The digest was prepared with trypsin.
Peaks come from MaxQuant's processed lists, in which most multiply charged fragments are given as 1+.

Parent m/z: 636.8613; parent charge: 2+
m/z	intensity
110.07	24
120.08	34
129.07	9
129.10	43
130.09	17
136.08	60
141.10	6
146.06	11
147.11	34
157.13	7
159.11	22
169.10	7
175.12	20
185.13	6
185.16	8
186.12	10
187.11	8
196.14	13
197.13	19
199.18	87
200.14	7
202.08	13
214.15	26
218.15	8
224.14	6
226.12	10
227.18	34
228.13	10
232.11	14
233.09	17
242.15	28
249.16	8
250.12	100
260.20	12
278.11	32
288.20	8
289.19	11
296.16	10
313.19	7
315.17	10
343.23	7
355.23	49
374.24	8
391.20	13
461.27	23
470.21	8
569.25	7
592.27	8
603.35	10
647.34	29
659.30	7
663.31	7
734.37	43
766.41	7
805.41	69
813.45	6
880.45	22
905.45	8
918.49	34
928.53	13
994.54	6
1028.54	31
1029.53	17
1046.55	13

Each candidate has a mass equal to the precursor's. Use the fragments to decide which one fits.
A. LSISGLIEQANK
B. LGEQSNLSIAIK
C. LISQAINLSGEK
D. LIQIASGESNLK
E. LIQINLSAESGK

Choice D (LIQIASGESNLK). b and y ions matched in the spectrum: 1 for A, 2 for B, 4 for C, 11 for D and 6 for E.

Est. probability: 0.99
Peak identities:
y1-H2O+ 129.10
y1-NH3+ 130.09
y1+ 147.11
int(IA-CO) 157.13
int(IA) 185.13
a2+ 199.18
int(NL-CO) 200.14
int(SN) 202.08
int(IQ-CO) 214.15
b2+ 227.18
int(NL) 228.13
int(IQ) 242.15
y2+ 260.20
int(QIA) 313.19
y6-H2O++ 315.17
b3+ 355.23
y3+ 374.24
y4+ 461.27
y6+ 647.34
y7+ 734.37
y8+ 805.41
y9+ 918.49
y10-H2O+ 1028.54
y10-NH3+ 1029.53
y10+ 1046.55